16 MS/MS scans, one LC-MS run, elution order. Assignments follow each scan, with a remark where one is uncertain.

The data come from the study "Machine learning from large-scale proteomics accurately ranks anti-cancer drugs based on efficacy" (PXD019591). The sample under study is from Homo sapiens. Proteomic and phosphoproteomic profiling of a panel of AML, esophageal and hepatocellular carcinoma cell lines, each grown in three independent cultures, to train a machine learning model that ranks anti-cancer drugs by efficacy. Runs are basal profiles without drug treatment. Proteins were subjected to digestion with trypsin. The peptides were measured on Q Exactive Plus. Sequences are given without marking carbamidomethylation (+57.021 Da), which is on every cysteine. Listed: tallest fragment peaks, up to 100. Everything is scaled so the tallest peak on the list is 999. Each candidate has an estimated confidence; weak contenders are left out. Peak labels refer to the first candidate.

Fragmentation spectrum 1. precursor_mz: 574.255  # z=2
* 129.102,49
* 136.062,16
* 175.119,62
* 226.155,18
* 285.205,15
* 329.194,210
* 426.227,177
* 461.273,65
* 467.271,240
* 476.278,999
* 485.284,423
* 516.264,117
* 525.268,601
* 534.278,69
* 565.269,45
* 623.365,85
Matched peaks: 175.119 -> y1, 285.205 -> b2, 329.194 -> y3, 525.268 -> parent-H3PO4++
Candidate: KRS(+79.97)SLS(+79.97)PGR
Posterior probability: 0.55
Other candidates: KRSS(+79.97)LS(+79.97)PGR (prob. 0.20); KRS(+79.97)S(+79.97)LSPGR (prob. 0.15)
Localization is not certain.

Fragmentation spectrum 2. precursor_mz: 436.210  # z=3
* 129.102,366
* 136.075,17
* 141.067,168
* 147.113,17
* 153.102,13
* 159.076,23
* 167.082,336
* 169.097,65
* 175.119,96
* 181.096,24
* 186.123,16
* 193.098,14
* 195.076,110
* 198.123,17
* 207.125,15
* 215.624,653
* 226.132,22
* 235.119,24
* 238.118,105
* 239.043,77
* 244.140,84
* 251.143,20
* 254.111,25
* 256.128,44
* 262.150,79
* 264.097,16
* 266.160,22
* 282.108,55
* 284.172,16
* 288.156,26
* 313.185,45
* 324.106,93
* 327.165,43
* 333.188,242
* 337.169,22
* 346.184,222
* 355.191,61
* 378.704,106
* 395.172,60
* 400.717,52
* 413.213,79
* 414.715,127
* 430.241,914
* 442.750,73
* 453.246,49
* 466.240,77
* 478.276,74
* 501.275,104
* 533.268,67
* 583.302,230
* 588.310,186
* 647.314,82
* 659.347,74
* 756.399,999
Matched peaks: 141.067 -> b2-H3PO4, 159.076 -> internal AS, 169.097 -> internal PA, 175.119 -> y1, 215.624 -> y4++, 238.118 -> b3-H3PO4, 239.043 -> b2, 244.140 -> y2-H2O, 251.143 -> y5++, 256.128 -> internal PAS, 262.150 -> y2, 313.185 -> internal PSK, 327.165 -> internal PASA, 333.188 -> y3, 378.704 -> y8++, 413.213 -> y4-NH3, 430.241 -> y4, 442.750 -> y9++, 453.246 -> b5-H3PO4, 501.275 -> y5, 588.310 -> y6, 659.347 -> y7, 756.399 -> y8
Candidate: AS(+79.97)PSKPASAPASR
Posterior probability: 0.90
Other candidates: ASPS(+79.97)KPASAPASR (prob. 0.10)
Localization is not certain.

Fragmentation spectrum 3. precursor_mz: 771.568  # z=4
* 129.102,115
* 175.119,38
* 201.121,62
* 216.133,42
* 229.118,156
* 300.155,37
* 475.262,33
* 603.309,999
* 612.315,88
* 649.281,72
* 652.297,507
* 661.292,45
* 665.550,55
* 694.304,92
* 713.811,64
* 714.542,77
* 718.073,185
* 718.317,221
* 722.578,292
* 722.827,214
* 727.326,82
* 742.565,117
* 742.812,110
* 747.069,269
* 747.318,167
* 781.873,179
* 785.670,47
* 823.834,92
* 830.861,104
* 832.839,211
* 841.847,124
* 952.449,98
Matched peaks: 175.119 -> y1, 201.121 -> a2, 216.133 -> internal SK, 229.118 -> b2, 300.155 -> b3, 475.262 -> y4, 603.309 -> y11-H3PO4++, 652.297 -> y11++, 714.542 -> y25++++, 747.069 -> parent-H3PO4++++, 747.318 -> parent-H3PO4++++ M+1, 830.861 -> y15-H3PO4++, 841.847 -> b16-H3PO4++
Candidate: IDASKNEEDEGHSNSS(+79.97)PRHS(+79.97)EAATAQR
Posterior probability: 0.55
Other candidates: IDASKNEEDEGHSNSS(+79.97)PRHSEAAT(+79.97)AQR (prob. 0.20)
Localization is not certain.

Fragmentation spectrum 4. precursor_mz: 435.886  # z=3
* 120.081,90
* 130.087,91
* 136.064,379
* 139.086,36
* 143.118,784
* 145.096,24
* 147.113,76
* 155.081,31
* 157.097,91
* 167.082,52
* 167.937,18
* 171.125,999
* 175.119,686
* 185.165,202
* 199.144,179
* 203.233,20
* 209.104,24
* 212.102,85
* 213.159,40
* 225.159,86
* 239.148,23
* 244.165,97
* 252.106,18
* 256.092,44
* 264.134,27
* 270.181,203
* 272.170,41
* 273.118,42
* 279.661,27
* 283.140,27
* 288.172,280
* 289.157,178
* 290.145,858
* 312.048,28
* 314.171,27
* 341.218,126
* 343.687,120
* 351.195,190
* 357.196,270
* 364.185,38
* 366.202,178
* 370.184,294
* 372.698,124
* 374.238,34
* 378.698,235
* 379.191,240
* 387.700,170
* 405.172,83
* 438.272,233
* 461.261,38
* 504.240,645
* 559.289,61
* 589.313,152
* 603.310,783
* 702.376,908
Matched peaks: 130.087 -> y1-NH3, 147.113 -> y1, 185.165 -> a2, 213.159 -> b2, 244.165 -> y2, 270.181 -> b3, 341.218 -> b4, 357.196 -> y7++, 438.272 -> y4
Candidate: LVGAT(+79.97)ATSSPPPK
Posterior probability: 0.45
Other candidates: LVGATAT(+79.97)SSPPPK (prob. 0.20); LVGATATSS(+79.97)PPPK (prob. 0.10); LVGATATS(+79.97)SPPPK (prob. 0.10)
Localization is not certain.

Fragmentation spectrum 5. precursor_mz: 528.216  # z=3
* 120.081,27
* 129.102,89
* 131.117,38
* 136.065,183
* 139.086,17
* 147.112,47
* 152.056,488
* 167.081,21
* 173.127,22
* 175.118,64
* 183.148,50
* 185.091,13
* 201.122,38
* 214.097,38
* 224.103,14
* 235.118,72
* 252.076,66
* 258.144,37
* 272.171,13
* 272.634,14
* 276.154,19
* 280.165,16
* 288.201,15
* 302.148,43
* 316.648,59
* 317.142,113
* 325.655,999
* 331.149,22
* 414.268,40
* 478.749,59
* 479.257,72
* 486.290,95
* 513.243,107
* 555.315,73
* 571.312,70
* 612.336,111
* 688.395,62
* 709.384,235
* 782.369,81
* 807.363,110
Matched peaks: 129.102 -> y1-H2O, 147.112 -> y1, 235.118 -> b2, 258.144 -> y2-H2O, 276.154 -> y2, 331.149 -> b3-H2O, 486.290 -> y4, 555.315 -> y5-H3PO4, 612.336 -> y6-H3PO4, 709.384 -> y7-H3PO4, 807.363 -> y7
Candidate: HPNYS(+79.97)PPGS(+79.97)PIEK
Posterior probability: 0.98
Other candidates: none in contention

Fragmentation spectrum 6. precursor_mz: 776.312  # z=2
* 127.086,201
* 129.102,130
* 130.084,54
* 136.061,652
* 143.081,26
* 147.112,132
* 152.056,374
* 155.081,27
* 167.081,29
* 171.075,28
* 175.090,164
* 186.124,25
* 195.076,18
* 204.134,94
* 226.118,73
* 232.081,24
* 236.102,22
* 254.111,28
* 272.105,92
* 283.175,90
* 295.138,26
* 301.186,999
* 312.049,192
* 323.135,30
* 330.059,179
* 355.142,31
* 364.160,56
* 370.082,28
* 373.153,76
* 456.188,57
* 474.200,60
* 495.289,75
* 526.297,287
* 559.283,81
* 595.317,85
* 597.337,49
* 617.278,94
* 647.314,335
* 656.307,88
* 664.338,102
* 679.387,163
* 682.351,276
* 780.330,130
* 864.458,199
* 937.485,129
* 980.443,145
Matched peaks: 127.086 -> internal PG-CO, 129.102 -> y1-H2O, 130.084 -> y1-NH3, 147.112 -> y1, 155.081 -> internal PG, 175.090 -> a2, 186.124 -> y2-H2O, 204.134 -> y2, 226.118 -> internal PQ, 272.105 -> b3-H3PO4, 283.175 -> y3-H2O, 301.186 -> y3, 370.082 -> b3, 373.153 -> b4-H3PO4, 474.200 -> b5-H3PO4, 526.297 -> y5, 595.317 -> y6-H3PO4, 682.351 -> y7-H3PO4, 780.330 -> y7, 980.443 -> y9
Candidate: AMS(+79.97)TTSISS(+79.97)PQPGK
Posterior probability: 0.90
Other candidates: none in contention

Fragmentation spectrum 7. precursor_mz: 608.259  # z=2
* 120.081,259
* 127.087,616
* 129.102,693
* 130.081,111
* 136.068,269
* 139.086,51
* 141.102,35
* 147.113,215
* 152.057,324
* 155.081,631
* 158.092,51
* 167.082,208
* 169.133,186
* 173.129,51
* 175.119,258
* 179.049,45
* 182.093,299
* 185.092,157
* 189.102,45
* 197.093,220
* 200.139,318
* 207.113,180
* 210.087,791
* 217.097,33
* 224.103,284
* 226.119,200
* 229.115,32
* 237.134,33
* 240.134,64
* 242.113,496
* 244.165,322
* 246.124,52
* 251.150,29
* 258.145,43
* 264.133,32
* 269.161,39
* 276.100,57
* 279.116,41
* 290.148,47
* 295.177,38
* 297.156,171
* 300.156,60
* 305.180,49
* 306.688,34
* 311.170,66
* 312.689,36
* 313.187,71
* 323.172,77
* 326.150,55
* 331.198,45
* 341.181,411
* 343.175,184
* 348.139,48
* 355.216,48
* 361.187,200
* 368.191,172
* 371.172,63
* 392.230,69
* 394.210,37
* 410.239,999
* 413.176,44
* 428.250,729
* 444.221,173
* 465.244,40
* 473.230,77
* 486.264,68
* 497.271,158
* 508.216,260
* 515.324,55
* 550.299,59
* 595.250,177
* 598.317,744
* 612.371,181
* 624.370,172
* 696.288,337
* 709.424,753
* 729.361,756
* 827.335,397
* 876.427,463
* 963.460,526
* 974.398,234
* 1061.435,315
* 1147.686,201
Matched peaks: 120.081 -> F immonium, 127.087 -> a2, 129.102 -> y1-H2O, 147.113 -> y1, 155.081 -> b2, 167.082 -> internal PS-H2O, 185.092 -> internal PS, 224.103 -> b3-H2O, 242.113 -> b3, 244.165 -> y2, 279.116 -> internal FM, 313.187 -> y3-H2O, 331.198 -> y3, 371.172 -> b4-H2O, 410.239 -> y4-H2O, 428.250 -> y4, 497.271 -> y5-H3PO4, 595.250 -> y5, 598.317 -> y6-H3PO4, 696.288 -> y6, 729.361 -> y7-H3PO4, 827.335 -> y7, 876.427 -> y8-H3PO4, 963.460 -> y9-H3PO4, 974.398 -> y8, 1061.435 -> y9
Candidate: GPSFMTS(+79.97)PSPK
Posterior probability: 0.65
Other candidates: GPSFMTSPS(+79.97)PK (prob. 0.35)
Localization is not certain.

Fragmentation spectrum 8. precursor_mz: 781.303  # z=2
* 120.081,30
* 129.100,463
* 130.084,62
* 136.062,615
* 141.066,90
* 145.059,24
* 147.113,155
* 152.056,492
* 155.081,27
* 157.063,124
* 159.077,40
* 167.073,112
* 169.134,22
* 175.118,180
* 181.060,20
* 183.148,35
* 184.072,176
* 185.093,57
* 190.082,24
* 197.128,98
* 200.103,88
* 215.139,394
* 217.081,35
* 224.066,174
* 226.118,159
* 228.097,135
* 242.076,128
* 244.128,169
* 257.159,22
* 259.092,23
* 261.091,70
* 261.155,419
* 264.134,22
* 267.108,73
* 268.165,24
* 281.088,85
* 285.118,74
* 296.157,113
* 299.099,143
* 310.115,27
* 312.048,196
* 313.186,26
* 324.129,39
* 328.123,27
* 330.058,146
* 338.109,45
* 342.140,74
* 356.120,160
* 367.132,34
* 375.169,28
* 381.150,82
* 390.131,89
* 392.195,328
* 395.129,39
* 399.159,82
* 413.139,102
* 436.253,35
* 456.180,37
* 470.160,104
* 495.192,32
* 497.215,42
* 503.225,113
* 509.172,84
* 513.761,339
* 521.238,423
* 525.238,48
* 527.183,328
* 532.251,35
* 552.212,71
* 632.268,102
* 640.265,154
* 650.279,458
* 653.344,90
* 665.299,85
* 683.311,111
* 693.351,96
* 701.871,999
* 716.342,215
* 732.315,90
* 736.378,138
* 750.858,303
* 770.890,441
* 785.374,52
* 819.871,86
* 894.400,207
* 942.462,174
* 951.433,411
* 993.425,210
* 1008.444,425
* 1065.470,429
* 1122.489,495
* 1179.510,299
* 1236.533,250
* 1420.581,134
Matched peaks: 129.100 -> y1-H2O, 130.084 -> y1-NH3, 141.066 -> b2-H2O, 147.113 -> y1, 159.077 -> b2, 228.097 -> b3-H3PO4, 244.128 -> y2-NH3, 261.155 -> y2, 285.118 -> b4-H3PO4, 342.140 -> b5-H3PO4, 375.169 -> y3-NH3, 390.131 -> internal MEE, 392.195 -> y3, 399.159 -> b6-H3PO4, 456.180 -> b7-H3PO4, 503.225 -> y4-H2O, 521.238 -> y4, 632.268 -> y5-H2O, 650.279 -> y5, 683.311 -> b10-H3PO4, 732.315 -> parent-H3PO4++, 894.400 -> y7, 951.433 -> y8, 1008.444 -> y9, 1065.470 -> y10, 1122.489 -> y11, 1179.510 -> y12, 1236.533 -> y13
Candidate: ASS(+79.97)GGGGGGLMEEMNK
Posterior probability: 0.70
Other candidates: AS(+79.97)SGGGGGGLMEEMNK (prob. 0.25)
Localization is not certain.

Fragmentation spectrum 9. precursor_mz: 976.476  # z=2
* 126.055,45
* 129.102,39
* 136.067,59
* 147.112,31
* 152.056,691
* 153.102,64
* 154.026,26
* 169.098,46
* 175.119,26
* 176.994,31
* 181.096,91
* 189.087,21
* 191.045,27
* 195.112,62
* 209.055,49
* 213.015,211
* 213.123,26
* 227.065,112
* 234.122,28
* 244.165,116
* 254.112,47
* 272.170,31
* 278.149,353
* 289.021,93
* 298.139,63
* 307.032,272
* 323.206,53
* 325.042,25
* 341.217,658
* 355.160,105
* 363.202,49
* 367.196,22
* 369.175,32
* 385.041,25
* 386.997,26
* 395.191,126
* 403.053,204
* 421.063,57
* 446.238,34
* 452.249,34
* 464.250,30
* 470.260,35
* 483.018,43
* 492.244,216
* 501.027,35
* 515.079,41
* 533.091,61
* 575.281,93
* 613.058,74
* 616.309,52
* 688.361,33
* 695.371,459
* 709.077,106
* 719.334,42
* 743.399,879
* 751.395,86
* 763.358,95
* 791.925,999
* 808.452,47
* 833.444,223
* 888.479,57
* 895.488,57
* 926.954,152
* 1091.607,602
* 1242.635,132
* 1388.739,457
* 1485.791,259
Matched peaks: 129.102 -> y1-H2O, 147.112 -> y1, 169.098 -> internal PA, 189.087 -> b2, 195.112 -> internal PP, 244.165 -> y2, 298.139 -> internal PAE, 323.206 -> y3-H2O, 341.217 -> y3, 355.160 -> internal PQE, 363.202 -> internal PPPA, 369.175 -> b4-H3PO4, 395.191 -> internal PPAE, 452.249 -> y4-H2O, 470.260 -> y4, 492.244 -> internal PPPAE, 695.371 -> y6, 743.399 -> y14++, 763.358 -> b8-H3PO4, 791.925 -> y15++, 808.452 -> y7, 833.444 -> y16-H3PO4++, 895.488 -> y8, 1091.607 -> y10, 1388.739 -> y13, 1485.791 -> y14
Candidate: STT(+79.97)PPPAEPVSLPQEPPK
Posterior probability: 0.98
Other candidates: none in contention

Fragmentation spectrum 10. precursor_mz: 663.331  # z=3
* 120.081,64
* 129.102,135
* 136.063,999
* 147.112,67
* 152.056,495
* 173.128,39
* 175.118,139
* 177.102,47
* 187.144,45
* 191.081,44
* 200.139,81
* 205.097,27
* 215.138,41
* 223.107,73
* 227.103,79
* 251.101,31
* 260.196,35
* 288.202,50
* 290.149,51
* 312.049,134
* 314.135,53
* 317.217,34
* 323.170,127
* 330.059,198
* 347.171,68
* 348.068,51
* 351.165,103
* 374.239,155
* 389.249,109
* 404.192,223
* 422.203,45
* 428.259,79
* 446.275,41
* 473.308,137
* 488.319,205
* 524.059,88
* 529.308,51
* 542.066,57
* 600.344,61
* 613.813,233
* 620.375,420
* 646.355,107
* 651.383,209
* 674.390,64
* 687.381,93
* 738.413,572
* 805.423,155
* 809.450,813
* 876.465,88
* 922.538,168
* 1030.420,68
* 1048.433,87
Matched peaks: 175.118 -> y1, 200.139 -> b2, 288.202 -> y2, 314.135 -> internal PES, 389.249 -> y3, 488.319 -> y4, 651.383 -> y5, 738.413 -> y6, 809.450 -> y7, 922.538 -> y8, 1048.433 -> b10-H2O
Candidate: AKS(+79.97)PTPESSTIASYVTLR
Posterior probability: 0.45
Other candidates: AKSPT(+79.97)PESSTIASYVTLR (prob. 0.35); AKSPTPES(+79.97)STIASYVTLR (prob. 0.15)
Localization is not certain.

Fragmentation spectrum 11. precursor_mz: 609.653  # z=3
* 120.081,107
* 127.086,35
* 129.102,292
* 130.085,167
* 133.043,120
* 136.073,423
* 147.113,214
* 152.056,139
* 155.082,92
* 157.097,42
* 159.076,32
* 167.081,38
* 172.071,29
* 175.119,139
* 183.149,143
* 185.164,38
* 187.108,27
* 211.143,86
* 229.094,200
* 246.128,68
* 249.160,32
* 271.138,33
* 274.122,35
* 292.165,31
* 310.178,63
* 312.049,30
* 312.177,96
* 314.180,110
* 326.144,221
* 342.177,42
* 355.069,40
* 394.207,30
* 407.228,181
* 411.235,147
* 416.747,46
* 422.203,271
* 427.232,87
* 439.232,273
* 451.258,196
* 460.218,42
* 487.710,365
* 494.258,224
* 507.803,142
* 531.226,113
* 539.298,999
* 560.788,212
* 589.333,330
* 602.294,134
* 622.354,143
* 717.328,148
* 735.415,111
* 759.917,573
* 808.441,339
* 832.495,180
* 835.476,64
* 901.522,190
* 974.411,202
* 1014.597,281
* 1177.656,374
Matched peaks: 127.086 -> internal PG-CO, 129.102 -> y1-H2O, 130.085 -> y1-NH3, 136.073 -> Y immonium, 147.113 -> y1, 155.082 -> internal PG, 172.071 -> internal GN, 183.149 -> a2, 211.143 -> b2, 229.094 -> internal GGN, 292.165 -> y2-H2O, 310.178 -> y2, 326.144 -> internal PGGN, 342.177 -> internal GGNI, 407.228 -> y3, 411.235 -> a5, 416.747 -> y7++, 422.203 -> b5-NH3, 439.232 -> b5, 451.258 -> y8-H3PO4++, 494.258 -> y4, 507.803 -> y9-H3PO4++, 589.333 -> y10-H3PO4++, 602.294 -> internal PGGNIY, 622.354 -> y5, 759.917 -> y14-H3PO4++, 808.441 -> y15-H3PO4++, 832.495 -> y7, 901.522 -> y8-H3PO4, 1014.597 -> y9-H3PO4, 1177.656 -> y10-H3PO4
Candidate: IPGGNIYIS(+79.97)PLKSPYK
Posterior probability: 0.99
Other candidates: none in contention

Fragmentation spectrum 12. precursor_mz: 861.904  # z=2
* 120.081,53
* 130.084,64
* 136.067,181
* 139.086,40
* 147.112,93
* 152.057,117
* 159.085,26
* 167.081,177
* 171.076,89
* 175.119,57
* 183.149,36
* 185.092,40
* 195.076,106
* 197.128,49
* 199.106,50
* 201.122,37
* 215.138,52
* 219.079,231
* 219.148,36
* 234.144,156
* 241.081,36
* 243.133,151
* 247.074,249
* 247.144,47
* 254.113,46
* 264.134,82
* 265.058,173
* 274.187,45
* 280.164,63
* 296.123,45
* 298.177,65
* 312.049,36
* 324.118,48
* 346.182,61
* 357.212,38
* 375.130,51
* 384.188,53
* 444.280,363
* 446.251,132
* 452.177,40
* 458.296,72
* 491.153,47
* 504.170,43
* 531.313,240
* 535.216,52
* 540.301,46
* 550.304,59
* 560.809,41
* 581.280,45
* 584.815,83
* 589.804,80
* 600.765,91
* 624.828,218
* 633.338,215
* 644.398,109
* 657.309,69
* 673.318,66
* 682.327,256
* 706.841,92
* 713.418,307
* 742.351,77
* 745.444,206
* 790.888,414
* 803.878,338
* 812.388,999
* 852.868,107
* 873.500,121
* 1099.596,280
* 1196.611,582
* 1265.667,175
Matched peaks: 130.084 -> y1-NH3, 147.112 -> y1, 219.079 -> a2, 234.144 -> y2, 247.074 -> b2, 280.164 -> internal LSP-H2O, 298.177 -> internal LSP, 444.280 -> y4, 491.153 -> internal PS(+79.97)PE, 531.313 -> y5, 550.304 -> y10++, 584.815 -> y11-H3PO4++, 633.338 -> y12-H3PO4++, 644.398 -> y6, 673.318 -> y12-H2O++, 682.327 -> y12++, 745.444 -> y7, 873.500 -> y8, 1099.596 -> y10, 1265.667 -> y12-H3PO4
Candidate: DMLPS(+79.97)PEQTLSPLSK
Posterior probability: 0.99
Other candidates: none in contention

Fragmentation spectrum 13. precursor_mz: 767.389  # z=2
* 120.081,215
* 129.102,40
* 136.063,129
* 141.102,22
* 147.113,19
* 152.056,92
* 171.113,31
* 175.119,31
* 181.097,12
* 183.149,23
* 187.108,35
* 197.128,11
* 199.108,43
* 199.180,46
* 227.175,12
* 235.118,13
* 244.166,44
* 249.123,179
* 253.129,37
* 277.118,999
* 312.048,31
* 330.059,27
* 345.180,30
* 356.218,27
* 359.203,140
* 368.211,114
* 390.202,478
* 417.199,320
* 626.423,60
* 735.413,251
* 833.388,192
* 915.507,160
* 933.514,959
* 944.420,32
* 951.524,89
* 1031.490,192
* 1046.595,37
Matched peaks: 120.081 -> F immonium, 171.113 -> internal PT-CO, 175.119 -> y1, 181.097 -> internal PT-H2O, 199.108 -> internal PT, 199.180 -> internal LL-CO, 227.175 -> internal LL, 249.123 -> a2, 277.118 -> b2, 356.218 -> internal ELL, 359.203 -> y3, 368.211 -> y7-H3PO4++, 390.202 -> b3, 417.199 -> y7++, 735.413 -> y7-H3PO4, 833.388 -> y7, 933.514 -> y9-H3PO4, 1031.490 -> y9, 1046.595 -> y10-H3PO4
Candidate: FELLPTPPLS(+79.97)PSR
Posterior probability: 0.98
Other candidates: none in contention

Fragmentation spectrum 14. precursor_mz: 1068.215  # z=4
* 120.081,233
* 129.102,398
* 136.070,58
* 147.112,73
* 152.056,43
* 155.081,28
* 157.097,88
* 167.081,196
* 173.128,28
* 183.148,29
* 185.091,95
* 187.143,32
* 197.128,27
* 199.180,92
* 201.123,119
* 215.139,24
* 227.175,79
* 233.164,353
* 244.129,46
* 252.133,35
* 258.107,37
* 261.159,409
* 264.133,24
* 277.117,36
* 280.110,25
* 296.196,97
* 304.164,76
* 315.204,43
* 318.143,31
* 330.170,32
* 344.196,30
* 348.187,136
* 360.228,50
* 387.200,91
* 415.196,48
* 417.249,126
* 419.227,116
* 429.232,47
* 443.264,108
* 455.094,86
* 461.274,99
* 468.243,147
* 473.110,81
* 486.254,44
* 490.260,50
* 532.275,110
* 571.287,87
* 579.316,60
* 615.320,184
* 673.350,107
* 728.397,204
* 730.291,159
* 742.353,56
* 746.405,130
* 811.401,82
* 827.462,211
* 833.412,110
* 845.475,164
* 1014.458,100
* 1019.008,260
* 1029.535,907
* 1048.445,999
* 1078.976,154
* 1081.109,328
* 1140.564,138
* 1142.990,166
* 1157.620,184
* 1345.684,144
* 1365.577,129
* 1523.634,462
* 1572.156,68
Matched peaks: 120.081 -> F immonium, 129.102 -> y1-H2O, 147.112 -> y1, 155.081 -> internal PG, 157.097 -> internal GV, 167.081 -> internal PS-H2O, 173.128 -> internal VT-CO, 185.091 -> internal PS, 187.143 -> internal TL-CO, 197.128 -> internal VP, 201.123 -> internal VT, 215.139 -> internal TL, 233.164 -> a2, 244.129 -> y2-NH3, 252.133 -> internal PPG, 258.107 -> internal QE, 261.159 -> b2, 277.117 -> internal FE, 318.143 -> internal PGY, 348.187 -> y3, 360.228 -> b3, 415.196 -> internal PPGY, 419.227 -> y4, 429.232 -> internal VTLD, 443.264 -> b4-H2O, 461.274 -> b4, 490.260 -> y5, 579.316 -> y11++, 673.350 -> y13++, 728.397 -> b7-H2O, 746.405 -> b7, 811.401 -> y15++, 827.462 -> b8-H2O, 833.412 -> y8, 845.475 -> b8, 1014.458 -> y18++, 1029.535 -> y10, 1078.976 -> y19++, 1081.109 -> y28+++, 1157.620 -> y11, 1345.684 -> y13, 1523.634 -> y27-H3PO4++
Candidate: FIVTLDGVPSPPGYMS(+79.97)DQEEDMCFEGMKPVNQTAASNK
Posterior probability: 0.65
Other candidates: FIVTLDGVPS(+79.97)PPGYMSDQEEDMCFEGMKPVNQTAASNK (prob. 0.20)
Localization is not certain.

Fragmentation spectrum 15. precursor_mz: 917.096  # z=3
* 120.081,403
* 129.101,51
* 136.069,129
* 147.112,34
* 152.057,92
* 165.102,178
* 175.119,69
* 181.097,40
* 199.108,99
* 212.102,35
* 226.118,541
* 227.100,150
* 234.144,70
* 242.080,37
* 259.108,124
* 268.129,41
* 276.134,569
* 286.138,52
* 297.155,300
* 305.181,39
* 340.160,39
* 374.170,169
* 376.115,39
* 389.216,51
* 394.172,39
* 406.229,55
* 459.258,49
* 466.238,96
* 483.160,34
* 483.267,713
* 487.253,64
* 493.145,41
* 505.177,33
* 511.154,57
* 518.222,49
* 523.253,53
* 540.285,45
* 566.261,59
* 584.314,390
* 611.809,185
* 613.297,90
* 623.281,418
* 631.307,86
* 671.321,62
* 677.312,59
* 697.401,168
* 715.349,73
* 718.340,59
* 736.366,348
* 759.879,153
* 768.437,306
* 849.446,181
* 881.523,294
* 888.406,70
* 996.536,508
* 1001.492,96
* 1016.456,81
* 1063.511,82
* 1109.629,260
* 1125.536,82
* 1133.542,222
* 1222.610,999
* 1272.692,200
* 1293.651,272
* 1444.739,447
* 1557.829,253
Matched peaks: 120.081 -> F immonium, 129.101 -> y1-H2O, 147.112 -> y1, 181.097 -> b2-H2O, 199.108 -> b2, 234.144 -> y2, 268.129 -> b3-H2O, 286.138 -> b3, 297.155 -> internal PQA, 305.181 -> y3, 340.160 -> internal NPQ, 374.170 -> internal PEF, 406.229 -> y4, 487.253 -> internal PEFI, 518.222 -> b5-H3PO4, 523.253 -> internal PQAPE, 566.261 -> y5, 611.809 -> y11++, 623.281 -> y6, 631.307 -> b6-H3PO4, 718.340 -> b7-H3PO4, 736.366 -> y7, 759.879 -> y14++, 849.446 -> y8, 1133.542 -> b11-H3PO4, 1222.610 -> y11, 1293.651 -> y12
Candidate: TPSYS(+79.97)ISSTLNPQAPEFILGCTASK
Posterior probability: 0.45
Other candidates: TPSYSIS(+79.97)STLNPQAPEFILGCTASK (prob. 0.15); T(+79.97)PSYSISSTLNPQAPEFILGCTASK (prob. 0.10); TPSYSISST(+79.97)LNPQAPEFILGCTASK (prob. 0.10)
Localization is not certain.

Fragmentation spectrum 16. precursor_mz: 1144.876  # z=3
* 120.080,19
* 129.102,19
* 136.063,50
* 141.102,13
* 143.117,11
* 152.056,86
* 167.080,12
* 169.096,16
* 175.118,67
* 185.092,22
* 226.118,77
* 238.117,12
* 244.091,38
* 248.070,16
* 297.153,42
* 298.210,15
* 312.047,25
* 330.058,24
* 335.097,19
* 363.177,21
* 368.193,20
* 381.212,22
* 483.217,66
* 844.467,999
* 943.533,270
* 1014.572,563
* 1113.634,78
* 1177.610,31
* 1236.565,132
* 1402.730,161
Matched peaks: 141.102 -> internal PA-CO, 167.080 -> internal SP-H2O, 169.096 -> internal PA, 175.118 -> y1, 185.092 -> internal SP, 226.118 -> internal PQ, 248.070 -> b2, 297.153 -> internal PQA, 335.097 -> b3, 363.177 -> y3, 368.193 -> internal PQAA, 381.212 -> internal PVSP, 483.217 -> internal PQAAD, 844.467 -> y8, 943.533 -> y9, 1014.572 -> y10, 1113.634 -> y11, 1236.565 -> b12-H3PO4, 1402.730 -> y14
Candidate: SCSPS(+79.97)PVSPQVQPQAADTISDSVAVPASLLGMR
Posterior probability: 0.45
Other candidates: SCSPSPVS(+79.97)PQVQPQAADTISDSVAVPASLLGMR (prob. 0.35)
Localization is not certain.